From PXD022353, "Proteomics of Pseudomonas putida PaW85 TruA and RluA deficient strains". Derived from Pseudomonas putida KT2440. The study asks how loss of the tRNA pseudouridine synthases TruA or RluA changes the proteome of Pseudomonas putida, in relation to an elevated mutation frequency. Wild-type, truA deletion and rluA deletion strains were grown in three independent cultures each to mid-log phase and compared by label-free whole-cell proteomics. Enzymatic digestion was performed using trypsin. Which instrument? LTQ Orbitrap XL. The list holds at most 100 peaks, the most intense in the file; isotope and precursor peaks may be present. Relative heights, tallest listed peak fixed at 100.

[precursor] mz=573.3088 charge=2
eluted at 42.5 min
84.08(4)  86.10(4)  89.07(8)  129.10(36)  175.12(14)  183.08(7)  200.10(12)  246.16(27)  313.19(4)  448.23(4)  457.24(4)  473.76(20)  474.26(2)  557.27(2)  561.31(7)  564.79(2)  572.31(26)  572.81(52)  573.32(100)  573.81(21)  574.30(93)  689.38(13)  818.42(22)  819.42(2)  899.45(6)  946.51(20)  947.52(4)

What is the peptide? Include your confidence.
AQKEQLAMAR
Conf.: 99%
Could also be: -

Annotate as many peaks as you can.
84.08 = imm. K-NH3; 86.10 = imm. L/I; 175.12 = y1; 183.08 = b2-NH3; 200.10 = b2; 246.16 = y2; 313.19 = int(QLA); 448.23 = y4; 457.24 = b4; 473.76 = y8^2; 474.26 = y8^2+i; 561.31 = y5; 564.79 = p-NH3^2; 689.38 = y6; 818.42 = y7; 819.42 = y7+i; 946.51 = y8; 947.52 = y8+i

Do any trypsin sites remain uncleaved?
1 altogether: after K3.

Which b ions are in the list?
b2 and b4.